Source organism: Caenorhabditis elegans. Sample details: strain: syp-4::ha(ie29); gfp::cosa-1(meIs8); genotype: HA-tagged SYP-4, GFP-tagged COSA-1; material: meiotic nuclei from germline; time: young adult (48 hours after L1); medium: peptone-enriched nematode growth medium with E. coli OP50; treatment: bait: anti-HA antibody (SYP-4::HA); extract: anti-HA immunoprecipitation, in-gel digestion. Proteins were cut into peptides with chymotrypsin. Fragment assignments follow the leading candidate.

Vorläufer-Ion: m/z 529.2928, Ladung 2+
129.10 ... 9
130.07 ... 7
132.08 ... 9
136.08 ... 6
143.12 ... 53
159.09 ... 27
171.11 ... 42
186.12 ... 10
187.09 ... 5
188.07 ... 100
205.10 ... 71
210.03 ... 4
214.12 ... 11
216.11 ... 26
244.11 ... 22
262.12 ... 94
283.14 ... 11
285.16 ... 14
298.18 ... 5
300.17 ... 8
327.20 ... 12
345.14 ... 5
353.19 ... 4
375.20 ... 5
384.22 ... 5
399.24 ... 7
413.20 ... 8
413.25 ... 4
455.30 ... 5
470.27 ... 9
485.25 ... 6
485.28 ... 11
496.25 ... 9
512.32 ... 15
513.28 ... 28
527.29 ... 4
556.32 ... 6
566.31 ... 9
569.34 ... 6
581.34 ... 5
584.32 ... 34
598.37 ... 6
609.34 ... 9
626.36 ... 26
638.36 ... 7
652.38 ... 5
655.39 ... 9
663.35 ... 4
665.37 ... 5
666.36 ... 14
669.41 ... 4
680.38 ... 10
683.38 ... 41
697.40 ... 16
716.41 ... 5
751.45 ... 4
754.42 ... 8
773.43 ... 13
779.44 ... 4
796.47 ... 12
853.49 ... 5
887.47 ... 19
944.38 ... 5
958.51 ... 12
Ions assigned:
205.10	y1 +W
262.12	y2 +G
375.20	y3 +L
716.41	y6 +KNV
773.43	y7 +G
887.47	y8 +N
958.51	y9 +A
171.11	b2 +VA
285.16	b3 +N
470.27	b5 +GK
584.32	b6 +N
683.38	b7 +V
796.47	b8 +L
853.49	b9 +G
187.09	y1-H2O
244.11	y2-H2O
566.31	b6-H2O
665.37	b7-H2O
666.36	b7-NH3
779.44	b8-NH3
143.12	a2
556.32	a6
655.39	a7
186.12	int GK
214.12	int NV
300.17	int NGK
327.20	int NVL
384.22	int NVLG
399.24	int GKNV
455.30	int KNVL
159.09	imm(W)
Call: VANGKNVLGW
Confidence in the match: 99%
Formula: C48H76N14O13 | Intensity explained: 61% | Taxon: Caenorhabditis elegans | Observed mass: 1056.571 Da | Order not shown by the fragments: none